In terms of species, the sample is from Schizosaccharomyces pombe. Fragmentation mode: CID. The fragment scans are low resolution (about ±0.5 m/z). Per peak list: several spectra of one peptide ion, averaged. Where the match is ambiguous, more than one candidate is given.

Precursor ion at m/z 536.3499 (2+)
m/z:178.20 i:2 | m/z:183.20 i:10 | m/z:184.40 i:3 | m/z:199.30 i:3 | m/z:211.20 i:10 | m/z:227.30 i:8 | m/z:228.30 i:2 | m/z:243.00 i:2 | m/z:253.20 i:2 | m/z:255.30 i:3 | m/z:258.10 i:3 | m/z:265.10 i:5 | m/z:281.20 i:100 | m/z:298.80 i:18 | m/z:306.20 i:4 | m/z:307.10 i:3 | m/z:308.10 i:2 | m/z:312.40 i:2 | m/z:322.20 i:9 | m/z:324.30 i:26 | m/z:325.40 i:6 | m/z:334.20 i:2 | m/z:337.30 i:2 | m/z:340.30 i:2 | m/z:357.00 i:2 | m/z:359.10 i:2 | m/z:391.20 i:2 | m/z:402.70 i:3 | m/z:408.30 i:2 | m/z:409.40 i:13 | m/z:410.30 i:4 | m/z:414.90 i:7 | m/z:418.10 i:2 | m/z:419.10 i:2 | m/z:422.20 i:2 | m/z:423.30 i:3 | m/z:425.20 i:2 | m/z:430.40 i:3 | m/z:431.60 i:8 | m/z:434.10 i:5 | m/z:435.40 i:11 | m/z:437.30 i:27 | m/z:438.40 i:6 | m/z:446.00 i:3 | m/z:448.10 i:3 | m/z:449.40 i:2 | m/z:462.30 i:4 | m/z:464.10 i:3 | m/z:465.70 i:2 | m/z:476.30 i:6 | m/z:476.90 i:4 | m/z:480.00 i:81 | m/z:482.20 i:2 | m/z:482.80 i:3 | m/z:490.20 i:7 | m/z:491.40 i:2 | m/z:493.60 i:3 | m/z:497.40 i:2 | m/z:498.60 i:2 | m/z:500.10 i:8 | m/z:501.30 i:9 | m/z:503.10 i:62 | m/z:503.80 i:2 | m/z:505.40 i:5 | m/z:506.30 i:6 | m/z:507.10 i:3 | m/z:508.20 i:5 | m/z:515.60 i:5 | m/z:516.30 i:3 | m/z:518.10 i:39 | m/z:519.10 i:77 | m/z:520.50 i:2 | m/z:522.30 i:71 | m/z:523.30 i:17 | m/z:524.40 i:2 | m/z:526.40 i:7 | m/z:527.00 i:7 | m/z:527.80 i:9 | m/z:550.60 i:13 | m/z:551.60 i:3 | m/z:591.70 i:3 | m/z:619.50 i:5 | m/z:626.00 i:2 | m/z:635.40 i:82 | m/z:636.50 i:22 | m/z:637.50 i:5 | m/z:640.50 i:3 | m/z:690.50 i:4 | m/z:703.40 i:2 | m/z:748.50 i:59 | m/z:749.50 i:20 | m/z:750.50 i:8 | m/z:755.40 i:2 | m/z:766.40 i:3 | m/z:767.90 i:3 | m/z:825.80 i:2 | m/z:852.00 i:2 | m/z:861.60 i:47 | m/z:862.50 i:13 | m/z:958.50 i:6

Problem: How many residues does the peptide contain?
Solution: 9 residues long.

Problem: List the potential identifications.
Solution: LPILISLFR (confidence 0.99)

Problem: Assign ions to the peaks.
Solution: y2 = 322.20 | y3 = 435.40 | y4 = 522.30 | y5 = 635.40 | y6 = 748.50 | y7 = 861.60 | y7^2 = 431.60 | y8^2 = 480.00 | b2 = 211.20 | b3 = 324.30 | b4 = 437.30 | b6 = 637.50 | b3-H2O = 306.20 | b6-H2O = 619.50 | a2 = 183.20 | a4 = 409.40 | b4 iso1 = 438.40 | y4 iso1 = 523.30 | y5 iso1 = 636.50 | y6 iso1 = 749.50 | y7 iso1 = 862.50

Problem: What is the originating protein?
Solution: Protein MON2 homolog (mon2, Q09853), residues 132 to 140.

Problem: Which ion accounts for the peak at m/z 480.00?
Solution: Peak at m/z 480.00, assigned y8^2: the last 8 residues (PILISLFR), charge 2+.

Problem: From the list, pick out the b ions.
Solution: b2, b3, b4 and b6.

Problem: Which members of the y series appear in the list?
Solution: y2, y3, y4, y5, y6, y7 and y8.